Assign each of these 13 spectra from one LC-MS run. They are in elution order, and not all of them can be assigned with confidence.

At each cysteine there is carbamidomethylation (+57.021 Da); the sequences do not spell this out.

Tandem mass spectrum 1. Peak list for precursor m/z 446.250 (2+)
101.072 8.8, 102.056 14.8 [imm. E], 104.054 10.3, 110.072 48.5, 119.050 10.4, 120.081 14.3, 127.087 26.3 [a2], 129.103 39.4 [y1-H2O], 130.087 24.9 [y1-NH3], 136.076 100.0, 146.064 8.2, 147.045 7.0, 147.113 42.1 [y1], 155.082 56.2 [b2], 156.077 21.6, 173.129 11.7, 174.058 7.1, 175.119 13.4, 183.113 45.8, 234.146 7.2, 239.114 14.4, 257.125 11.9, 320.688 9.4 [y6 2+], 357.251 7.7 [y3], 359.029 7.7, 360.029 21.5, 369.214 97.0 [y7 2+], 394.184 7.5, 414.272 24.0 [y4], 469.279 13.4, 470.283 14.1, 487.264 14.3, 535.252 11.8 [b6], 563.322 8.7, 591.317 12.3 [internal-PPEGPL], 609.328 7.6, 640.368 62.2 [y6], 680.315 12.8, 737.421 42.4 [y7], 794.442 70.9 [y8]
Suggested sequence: PGPPEGPLK (confidence 99%)
Monoisotopic mass: 890.4862 Da
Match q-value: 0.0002
From protein: Titin (TTN, Q8WZ42)
Residues: 25729-25737

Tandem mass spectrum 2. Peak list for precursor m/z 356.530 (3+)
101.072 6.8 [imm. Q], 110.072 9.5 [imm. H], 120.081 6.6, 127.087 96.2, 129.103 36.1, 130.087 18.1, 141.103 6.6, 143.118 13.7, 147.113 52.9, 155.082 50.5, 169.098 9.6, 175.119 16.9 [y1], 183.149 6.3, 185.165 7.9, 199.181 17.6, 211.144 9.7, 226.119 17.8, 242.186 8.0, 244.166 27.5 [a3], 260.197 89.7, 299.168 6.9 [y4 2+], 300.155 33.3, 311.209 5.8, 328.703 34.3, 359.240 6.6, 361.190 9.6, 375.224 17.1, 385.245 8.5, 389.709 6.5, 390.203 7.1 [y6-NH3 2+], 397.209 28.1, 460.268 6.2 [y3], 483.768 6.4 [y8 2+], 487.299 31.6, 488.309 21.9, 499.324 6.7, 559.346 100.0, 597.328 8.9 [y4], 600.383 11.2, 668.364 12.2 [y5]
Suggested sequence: TGLQAHVWR (confidence 85%)
Monoisotopic mass: 1066.5672 Da
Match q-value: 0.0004
From protein: Synaptopodin 2-like protein (SYNPO2L, Q9H987)
Residues: 963-971

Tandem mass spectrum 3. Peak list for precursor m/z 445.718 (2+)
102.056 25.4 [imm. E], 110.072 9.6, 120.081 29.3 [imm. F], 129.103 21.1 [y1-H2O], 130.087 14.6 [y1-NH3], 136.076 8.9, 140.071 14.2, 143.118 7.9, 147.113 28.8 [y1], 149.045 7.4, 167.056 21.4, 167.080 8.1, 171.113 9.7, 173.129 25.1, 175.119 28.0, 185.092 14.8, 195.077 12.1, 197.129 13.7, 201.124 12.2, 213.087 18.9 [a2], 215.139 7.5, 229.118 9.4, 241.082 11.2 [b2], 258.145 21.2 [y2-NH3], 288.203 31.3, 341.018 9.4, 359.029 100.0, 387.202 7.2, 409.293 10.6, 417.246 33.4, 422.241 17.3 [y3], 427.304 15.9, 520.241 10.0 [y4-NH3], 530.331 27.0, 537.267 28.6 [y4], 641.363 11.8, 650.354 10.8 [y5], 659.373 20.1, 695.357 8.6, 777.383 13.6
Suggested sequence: E[Dehydrated]ELDFQK (confidence 45%); EE[Dehydrated]LDFQK (confidence 45%)
The peaks do not settle the modification site.
From protein: Prelamin-A/C (LMNA, P02545)
Residues: 202-208

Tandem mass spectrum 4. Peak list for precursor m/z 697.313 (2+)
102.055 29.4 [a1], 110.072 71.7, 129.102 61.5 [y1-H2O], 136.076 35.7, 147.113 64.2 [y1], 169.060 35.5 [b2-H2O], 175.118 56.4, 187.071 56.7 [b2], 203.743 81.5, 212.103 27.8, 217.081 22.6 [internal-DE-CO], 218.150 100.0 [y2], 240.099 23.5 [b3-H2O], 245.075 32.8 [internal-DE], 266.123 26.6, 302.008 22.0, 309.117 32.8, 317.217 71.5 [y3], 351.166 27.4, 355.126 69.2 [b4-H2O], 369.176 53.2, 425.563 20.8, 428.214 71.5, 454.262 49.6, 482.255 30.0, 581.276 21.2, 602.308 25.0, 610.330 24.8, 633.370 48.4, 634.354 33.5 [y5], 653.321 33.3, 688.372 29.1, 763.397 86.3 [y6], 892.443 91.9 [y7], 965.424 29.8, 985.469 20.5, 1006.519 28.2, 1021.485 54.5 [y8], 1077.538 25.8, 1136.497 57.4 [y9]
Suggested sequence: EGADEEEW[Dioxidation]VVAK (confidence 90%)
Monoisotopic mass: 1392.6045 Da
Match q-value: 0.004
From protein: EH domain-containing protein 4 (EHD4, Q9H223)
Residues: 435-446

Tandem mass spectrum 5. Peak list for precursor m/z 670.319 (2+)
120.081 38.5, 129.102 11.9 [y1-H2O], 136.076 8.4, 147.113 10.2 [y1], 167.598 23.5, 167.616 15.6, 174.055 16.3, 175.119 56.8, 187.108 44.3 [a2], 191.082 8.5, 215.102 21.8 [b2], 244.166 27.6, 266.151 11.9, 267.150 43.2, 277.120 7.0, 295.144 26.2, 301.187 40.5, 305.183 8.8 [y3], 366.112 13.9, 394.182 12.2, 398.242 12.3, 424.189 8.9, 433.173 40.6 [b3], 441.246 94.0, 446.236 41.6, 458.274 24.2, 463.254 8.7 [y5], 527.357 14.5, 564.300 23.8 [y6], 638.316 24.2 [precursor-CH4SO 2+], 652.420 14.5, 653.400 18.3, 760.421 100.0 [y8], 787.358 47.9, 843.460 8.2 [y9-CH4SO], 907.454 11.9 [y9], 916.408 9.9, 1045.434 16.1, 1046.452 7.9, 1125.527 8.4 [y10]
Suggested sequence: DVW[Dioxidation]M[Oxidation]PVTSASAK (confidence 90%)
Monoisotopic mass: 1338.6126 Da
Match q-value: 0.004
From protein: Titin (TTN, Q8WZ42)
Residues: 17884-17895

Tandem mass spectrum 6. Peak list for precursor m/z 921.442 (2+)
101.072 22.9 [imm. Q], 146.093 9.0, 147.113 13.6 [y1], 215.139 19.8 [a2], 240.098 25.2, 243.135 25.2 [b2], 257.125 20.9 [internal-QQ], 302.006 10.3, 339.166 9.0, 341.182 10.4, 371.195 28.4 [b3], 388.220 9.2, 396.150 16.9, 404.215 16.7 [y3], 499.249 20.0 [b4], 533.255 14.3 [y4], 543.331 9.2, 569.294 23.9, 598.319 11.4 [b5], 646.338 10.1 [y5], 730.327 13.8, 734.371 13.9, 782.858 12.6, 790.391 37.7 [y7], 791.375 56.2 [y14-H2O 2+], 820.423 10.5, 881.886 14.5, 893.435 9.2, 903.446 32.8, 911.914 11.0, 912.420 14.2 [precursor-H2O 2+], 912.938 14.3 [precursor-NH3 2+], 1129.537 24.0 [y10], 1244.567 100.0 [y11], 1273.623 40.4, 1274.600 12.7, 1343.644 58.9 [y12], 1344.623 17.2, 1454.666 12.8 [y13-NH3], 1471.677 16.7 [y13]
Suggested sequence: LEQQVDD[Dehydrated]LEGSLEQEK (confidence 60%); LEQQVDDLE[Dehydrated]GSLEQEK (confidence 25%)
The peaks do not settle the modification site.

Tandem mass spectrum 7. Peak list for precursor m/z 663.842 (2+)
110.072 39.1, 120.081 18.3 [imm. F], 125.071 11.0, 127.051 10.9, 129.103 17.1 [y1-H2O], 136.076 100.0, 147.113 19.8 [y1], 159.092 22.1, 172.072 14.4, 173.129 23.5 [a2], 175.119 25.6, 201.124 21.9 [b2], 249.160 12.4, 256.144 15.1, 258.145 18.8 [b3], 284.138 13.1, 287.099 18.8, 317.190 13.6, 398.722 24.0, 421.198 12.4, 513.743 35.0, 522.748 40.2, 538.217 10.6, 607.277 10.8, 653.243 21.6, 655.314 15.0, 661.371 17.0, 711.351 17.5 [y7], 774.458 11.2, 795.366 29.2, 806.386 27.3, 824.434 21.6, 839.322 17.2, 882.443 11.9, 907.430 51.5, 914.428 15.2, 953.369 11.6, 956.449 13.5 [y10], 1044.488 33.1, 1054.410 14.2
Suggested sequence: SLGLSSAAASMFGK (confidence 75%)

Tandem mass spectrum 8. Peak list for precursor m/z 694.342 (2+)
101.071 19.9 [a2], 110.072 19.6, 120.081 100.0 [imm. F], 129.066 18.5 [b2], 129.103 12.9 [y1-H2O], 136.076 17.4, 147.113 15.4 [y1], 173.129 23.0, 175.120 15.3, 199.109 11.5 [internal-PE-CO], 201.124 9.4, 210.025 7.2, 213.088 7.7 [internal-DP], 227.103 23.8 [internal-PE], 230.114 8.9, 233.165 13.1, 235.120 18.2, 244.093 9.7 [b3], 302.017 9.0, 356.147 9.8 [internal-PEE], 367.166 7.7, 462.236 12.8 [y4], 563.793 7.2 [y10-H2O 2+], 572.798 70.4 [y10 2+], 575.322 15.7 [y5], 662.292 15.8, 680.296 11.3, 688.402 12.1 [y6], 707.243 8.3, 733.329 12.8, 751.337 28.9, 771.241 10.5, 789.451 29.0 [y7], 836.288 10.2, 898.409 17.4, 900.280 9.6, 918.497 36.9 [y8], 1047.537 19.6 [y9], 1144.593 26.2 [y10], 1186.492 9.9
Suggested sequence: GADPEETILN[Ammonia-loss]AFK (confidence 70%)

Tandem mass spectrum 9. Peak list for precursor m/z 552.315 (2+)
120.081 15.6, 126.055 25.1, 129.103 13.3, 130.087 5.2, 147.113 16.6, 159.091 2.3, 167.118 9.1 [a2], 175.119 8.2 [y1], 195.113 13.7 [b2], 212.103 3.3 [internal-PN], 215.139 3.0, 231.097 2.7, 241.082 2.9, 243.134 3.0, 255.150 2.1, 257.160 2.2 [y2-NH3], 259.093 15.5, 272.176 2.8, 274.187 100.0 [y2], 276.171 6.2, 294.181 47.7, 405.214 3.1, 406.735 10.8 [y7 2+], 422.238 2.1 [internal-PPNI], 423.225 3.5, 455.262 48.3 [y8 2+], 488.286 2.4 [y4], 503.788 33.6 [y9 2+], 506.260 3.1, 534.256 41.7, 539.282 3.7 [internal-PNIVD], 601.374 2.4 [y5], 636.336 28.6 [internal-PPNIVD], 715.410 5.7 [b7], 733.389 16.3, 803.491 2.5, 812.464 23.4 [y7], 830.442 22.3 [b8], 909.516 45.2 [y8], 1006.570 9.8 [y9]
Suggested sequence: PPPPNIVDVR (confidence 99%)
Monoisotopic mass: 1102.6135 Da
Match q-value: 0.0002
From protein: Titin (TTN, Q8WZ42)
Residues: 21106-21115

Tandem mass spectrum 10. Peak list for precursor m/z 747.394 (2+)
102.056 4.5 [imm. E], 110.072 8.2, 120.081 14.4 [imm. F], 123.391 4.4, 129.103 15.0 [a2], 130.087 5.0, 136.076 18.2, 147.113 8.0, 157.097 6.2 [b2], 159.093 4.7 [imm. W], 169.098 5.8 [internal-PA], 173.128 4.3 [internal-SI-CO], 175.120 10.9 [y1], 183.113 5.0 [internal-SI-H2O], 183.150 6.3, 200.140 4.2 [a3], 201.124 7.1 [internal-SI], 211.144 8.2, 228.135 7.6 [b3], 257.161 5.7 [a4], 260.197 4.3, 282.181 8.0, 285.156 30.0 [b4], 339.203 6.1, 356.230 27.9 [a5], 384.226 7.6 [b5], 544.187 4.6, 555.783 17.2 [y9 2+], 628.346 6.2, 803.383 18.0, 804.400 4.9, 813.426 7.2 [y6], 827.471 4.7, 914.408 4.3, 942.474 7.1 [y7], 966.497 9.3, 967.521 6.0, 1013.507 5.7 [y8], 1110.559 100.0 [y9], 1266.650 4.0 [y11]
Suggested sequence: GVAGVPAEFSIW[Trp->Kynurenin]TR (confidence 85%)
Monoisotopic mass: 1492.7674 Da
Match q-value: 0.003
From protein: Filamin-C (FLNC, Q14315)
Residues: 2327-2340

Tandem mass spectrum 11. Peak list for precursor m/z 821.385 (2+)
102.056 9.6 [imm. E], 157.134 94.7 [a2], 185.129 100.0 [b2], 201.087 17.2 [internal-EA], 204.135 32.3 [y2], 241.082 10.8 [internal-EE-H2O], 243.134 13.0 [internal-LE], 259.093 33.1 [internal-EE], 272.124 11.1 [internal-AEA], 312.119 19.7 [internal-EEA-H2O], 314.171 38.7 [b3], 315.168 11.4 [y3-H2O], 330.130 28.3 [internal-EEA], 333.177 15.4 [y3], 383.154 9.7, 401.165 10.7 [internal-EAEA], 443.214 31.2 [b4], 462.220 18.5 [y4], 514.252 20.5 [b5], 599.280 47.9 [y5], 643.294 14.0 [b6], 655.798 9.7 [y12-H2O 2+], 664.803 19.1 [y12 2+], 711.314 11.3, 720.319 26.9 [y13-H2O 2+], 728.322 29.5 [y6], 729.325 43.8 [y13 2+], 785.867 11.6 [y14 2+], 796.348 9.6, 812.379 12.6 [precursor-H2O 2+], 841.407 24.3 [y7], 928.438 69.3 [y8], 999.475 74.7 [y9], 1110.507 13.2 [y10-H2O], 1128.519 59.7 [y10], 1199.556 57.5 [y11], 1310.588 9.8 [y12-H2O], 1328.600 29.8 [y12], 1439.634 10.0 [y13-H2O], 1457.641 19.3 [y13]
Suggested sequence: ALEEAEASLEHEEGK (confidence 99%)
Monoisotopic mass: 1640.7530 Da
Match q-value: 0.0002

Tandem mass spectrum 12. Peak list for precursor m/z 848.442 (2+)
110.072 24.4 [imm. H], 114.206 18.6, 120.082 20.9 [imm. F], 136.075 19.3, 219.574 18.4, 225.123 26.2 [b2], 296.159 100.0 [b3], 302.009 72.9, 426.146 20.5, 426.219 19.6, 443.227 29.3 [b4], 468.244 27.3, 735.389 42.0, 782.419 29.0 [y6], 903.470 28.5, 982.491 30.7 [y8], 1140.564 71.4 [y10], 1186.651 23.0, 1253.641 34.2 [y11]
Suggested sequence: [Formyl]-VPAFLSAAEVEEHLR (confidence 35%)

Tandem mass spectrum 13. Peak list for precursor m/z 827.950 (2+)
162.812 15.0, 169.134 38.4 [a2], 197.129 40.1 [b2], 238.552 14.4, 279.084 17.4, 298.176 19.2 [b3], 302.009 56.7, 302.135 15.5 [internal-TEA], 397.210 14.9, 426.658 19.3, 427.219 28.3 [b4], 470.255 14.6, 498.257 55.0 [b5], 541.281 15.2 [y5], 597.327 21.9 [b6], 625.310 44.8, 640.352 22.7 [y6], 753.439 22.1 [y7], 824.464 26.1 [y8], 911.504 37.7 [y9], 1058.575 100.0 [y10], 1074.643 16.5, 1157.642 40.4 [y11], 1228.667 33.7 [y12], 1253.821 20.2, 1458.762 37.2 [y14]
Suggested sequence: PVTEAVFSALVTGHAR (confidence 99%)
Monoisotopic mass: 1653.8839 Da
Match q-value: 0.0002
From protein: Leucine-rich PPR motif-containing protein, mitochondrial (LRPPRC, P42704)
Residues: 229-244

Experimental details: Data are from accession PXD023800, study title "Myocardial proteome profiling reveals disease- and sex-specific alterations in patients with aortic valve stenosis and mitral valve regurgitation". Species of origin: Homo sapiens. The sample: run type: pooled QC; method: Q Exactive HF-X, label-free data-dependent acquisition, unfractionated. Digest: trypsin. Peptides were fragmented with HCD.